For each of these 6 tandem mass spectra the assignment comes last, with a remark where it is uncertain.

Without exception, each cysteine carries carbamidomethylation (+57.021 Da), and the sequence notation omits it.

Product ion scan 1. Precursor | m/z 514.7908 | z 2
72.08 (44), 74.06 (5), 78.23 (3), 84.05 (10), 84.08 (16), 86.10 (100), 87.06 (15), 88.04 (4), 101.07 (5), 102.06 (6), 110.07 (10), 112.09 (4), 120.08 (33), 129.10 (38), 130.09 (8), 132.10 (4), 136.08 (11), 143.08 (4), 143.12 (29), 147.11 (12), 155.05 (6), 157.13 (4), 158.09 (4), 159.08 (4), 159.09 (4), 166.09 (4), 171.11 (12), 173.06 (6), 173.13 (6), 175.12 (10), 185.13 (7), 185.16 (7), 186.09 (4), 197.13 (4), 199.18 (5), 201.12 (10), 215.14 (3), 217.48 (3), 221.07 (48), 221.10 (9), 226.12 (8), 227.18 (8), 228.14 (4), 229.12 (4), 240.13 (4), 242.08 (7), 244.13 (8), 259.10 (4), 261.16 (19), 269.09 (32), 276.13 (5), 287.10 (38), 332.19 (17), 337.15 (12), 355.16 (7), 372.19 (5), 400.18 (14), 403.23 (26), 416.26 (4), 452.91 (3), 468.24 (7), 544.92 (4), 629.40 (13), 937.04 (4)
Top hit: [+27.9949]-SGNLLLAANK
How sure: 75%
Other candidates: S[+27.9949]GNLLLAANK (15%)
Observed mass: 1027.567 Da
Explained peaks, assuming the first:
84.08,imm K-NH3
86.10,imm L/I
87.06,imm N
88.04,a1
129.10,y1-H2O
130.09,y1-NH3
147.11,y1
155.05,b2-H2O
173.06,b2
244.13,y2-NH3
259.10,a3
261.16,y2
269.09,b3-H2O
287.10,b3
332.19,y3
372.19,a4
400.18,b4
403.23,y4
629.40,y6

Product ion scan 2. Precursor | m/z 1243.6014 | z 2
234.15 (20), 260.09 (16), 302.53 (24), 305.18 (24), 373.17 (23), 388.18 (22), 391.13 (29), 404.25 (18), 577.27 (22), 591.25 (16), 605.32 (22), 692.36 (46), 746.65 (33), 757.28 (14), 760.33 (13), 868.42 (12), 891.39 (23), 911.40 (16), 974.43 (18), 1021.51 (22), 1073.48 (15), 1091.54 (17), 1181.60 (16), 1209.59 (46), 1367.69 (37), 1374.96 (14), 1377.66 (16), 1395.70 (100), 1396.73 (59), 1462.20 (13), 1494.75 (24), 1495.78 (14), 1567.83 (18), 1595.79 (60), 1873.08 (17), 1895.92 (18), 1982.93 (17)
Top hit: MSGDLSSNVTVSVTSS[+27.9949]TISSNVASK
How sure: 40%
Other candidates: MSGDLSSNVTVSVTSST[+27.9949]ISSNVASK (35%)
Observed mass: 2485.188 Da
Explained peaks, assuming the first:
234.15,y2
260.09,SGD internal
305.18,y3
373.17,SGDL internal
388.18,SSNV internal
391.13,b4
404.25,y4
591.25,b6
605.32,y6
692.36,y7
891.39,b9
974.43,b10-H2O
1021.51,y10
1073.48,b11-H2O
1091.54,y11-NH3
1209.59,y12
1377.66,y14-H2O
1395.70,y14
1494.75,y15
1595.79,y16
1895.92,y19

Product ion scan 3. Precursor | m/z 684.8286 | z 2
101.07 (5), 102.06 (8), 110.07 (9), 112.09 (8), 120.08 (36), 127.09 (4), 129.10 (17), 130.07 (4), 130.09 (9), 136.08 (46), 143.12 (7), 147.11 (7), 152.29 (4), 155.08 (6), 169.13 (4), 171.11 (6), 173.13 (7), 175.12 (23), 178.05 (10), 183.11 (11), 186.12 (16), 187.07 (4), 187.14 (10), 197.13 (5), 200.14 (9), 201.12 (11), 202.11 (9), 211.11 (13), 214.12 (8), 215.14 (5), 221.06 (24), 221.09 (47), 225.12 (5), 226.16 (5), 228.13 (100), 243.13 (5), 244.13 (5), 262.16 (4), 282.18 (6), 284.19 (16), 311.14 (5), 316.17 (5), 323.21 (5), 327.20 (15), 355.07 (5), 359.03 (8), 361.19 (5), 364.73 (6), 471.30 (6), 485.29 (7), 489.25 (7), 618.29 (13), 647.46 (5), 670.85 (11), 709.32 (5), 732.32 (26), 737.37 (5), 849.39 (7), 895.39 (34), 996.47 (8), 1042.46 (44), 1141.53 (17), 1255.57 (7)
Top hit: INVFYNEAT[+27.9949]GGR
How sure: 85%
Other candidates: none
Mods: formylation on T9
Observed mass: 1367.643 Da
Explained peaks:
102.06,imm E
112.09,imm R-NH3
120.08,imm F
136.08,imm Y
175.12,y1
186.12,NV-CO internal
187.07,T[+27.9949]G internal
200.14,a2
211.11,b2-NH3
214.12,NV internal
228.13,b2
311.14,FY internal
327.20,b3
361.19,NVF internal
489.25,y5
618.29,y6
732.32,y7
895.39,y8
1042.46,y9
1141.53,y10
1255.57,y11

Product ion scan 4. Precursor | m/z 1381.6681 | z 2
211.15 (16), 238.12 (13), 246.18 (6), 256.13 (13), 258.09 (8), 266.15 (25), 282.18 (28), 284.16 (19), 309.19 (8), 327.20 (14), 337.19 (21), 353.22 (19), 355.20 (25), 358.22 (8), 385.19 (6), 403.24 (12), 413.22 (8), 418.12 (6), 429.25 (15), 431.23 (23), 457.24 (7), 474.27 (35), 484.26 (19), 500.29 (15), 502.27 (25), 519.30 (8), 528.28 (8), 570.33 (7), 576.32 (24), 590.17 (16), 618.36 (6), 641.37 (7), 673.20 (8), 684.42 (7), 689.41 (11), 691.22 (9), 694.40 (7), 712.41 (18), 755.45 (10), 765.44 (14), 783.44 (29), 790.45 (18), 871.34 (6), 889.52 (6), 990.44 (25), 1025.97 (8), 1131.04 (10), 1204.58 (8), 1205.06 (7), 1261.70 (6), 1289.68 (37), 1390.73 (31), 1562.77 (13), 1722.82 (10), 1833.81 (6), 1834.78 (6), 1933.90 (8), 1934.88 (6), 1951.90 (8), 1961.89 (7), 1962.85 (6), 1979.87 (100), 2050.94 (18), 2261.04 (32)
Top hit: APSVFPLAPCCGDTPSS[+27.9949]TVTLGCLVK
How sure: 30%
Other candidates: APSVFPLAPCCGDTPS[+27.9949]STVTLGCLVK (30%); APSVFPLAPCCGDTPSST[+27.9949]VTLGCLVK (25%)
Observed mass: 2761.322 Da
Explained peaks, assuming the first:
211.15,PL internal
238.12,b3-H2O
246.18,y2
256.13,b3
258.09,PC internal
266.15,PSV-H2O internal
282.18,PLA internal
284.16,PSV internal
327.20,a4
337.19,b4-H2O
355.20,b4
358.22,FPL internal
418.12,PCC internal
429.25,FPLA internal
431.23,PSVF internal
474.27,a5
484.26,b5-H2O
502.27,b5
519.30,y4
528.28,PSVFP internal
576.32,y5
590.17,PCCGD internal
641.37,PSVFPL internal
684.42,a7
689.41,y6
691.22,PCCGDT internal
694.40,b7-H2O
712.41,b7
765.44,b8-H2O
783.44,b8
790.45,y7
889.52,y8
990.44,y18++
1025.97,y19++
1131.04,y21++
1204.58,y22++
1289.68,y12
1390.73,y13
1562.77,y15
1722.82,y16
1961.89,y18-H2O
1962.85,y18-NH3
2050.94,y19

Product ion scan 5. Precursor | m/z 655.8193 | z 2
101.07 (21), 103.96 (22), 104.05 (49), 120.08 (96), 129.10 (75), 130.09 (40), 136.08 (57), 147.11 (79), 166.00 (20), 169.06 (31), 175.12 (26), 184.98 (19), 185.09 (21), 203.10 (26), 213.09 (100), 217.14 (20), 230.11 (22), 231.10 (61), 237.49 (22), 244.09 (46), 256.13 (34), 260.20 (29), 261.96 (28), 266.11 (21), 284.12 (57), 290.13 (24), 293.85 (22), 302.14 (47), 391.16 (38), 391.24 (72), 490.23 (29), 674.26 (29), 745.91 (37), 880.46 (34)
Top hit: [+27.9949]-TTAENEFVMLK
How sure: 85%
Other candidates: none
Mods: formylation on the N-terminus
Observed mass: 1309.624 Da
Explained peaks:
104.05,imm M
120.08,imm F
129.10,y1-H2O
130.09,y1-NH3
147.11,y1
203.10,a2
213.09,b2-H2O
231.10,b2
244.09,EN internal
260.20,y2
284.12,b3-H2O
302.14,b3
391.16,NEF internal
391.24,y3
490.23,NEFV internal
674.26,b6
880.46,y7

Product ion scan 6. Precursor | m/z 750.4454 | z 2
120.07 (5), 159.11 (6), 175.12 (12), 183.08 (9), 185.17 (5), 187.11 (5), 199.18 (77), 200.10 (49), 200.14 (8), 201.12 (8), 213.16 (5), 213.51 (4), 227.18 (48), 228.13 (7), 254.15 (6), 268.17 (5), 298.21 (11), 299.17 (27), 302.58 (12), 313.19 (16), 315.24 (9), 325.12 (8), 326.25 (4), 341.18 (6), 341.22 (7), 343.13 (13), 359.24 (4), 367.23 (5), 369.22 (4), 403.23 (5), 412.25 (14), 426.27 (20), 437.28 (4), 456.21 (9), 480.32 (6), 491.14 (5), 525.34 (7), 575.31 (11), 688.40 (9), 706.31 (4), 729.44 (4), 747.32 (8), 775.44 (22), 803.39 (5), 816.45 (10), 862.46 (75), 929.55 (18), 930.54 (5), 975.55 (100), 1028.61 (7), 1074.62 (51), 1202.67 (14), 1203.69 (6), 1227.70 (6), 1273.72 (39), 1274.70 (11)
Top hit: LIAQVISSLTAS[+27.9949]LR
How sure: 80%
Other candidates: LIAQVISSLT[+27.9949]ASLR (5%)
Observed mass: 1498.876 Da
Explained peaks, assuming the first:
175.12,y1
185.17,VI-CO internal
199.18,a2
200.10,AQ internal
200.14,QV-CO internal
201.12,IS internal
213.16,VI internal
227.18,b2
228.13,QV internal
298.21,b3
299.17,AQV internal
313.19,IAQ internal
341.22,QVI internal
403.23,y3
412.25,IAQV internal
426.27,b4
525.34,b5
575.31,y5
688.40,y6
775.44,y7
862.46,y8
975.55,y9
1074.62,y10
1202.67,y11
1273.72,y12

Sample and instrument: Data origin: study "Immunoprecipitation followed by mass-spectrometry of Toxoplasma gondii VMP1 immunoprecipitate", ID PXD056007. Sample: Toxoplasma gondii RH. The sample: strain: RH TIR1; material: tachyzoites grown in human foreskin fibroblasts; genotype: VMP1 auxin-inducible degron, HA-tagged; treatment: no auxin (IAA); time: 48 h post-infection; extract: anti-HA immunoprecipitate. Digest: trypsin. Mass spectrometer Q Exactive HF, fragmentation HCD.